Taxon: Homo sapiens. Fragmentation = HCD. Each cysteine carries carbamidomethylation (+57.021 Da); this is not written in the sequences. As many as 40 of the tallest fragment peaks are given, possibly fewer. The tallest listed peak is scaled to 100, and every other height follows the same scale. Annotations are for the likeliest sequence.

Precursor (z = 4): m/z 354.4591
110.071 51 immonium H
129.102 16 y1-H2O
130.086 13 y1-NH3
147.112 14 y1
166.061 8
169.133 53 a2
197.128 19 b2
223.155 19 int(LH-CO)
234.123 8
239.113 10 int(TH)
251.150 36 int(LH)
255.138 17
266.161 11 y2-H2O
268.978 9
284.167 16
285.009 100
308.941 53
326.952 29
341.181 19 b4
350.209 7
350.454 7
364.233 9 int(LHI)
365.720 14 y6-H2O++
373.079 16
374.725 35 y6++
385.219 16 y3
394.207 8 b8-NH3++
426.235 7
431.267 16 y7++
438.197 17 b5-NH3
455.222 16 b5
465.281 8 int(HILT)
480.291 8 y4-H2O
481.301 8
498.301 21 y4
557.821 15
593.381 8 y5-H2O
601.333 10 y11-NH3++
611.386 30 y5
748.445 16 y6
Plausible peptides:
1) PVSGNVLHILTHK	confident
Mods: none; Monoisotopic mass: 1413.8092 Da; Taxon: Homo sapiens; Precursor neutral mass: 1413.807 Da; Residues whose order the peaks leave open: P1-V2, S3-G4, T11-H12